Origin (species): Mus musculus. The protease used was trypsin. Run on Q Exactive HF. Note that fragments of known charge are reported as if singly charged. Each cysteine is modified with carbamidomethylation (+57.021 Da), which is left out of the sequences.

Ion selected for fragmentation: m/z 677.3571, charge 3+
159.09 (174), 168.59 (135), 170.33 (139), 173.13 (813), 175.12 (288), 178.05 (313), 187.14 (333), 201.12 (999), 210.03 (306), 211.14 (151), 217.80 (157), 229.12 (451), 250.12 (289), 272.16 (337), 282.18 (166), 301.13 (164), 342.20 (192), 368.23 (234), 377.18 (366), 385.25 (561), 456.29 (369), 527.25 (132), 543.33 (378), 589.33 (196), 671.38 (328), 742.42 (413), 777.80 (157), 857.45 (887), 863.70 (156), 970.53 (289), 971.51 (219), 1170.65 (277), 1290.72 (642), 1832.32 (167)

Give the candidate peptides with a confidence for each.
SLAMAASDISLLDAQSAPLR, probability 0.99

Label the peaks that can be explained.
a2 173.13 | y1 175.12 | b2 201.12 | internal PL 211.14 | internal DI 229.12 | b3 272.16 | internal APL 282.18 | internal LLD 342.20 | y3-NH3 368.23 | y3 385.25 | y4 456.29 | y5 543.33 | y6 671.38 | y7 742.42 | y8 857.45 | y9 970.53 | y11 1170.65

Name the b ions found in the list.
b2 and b3.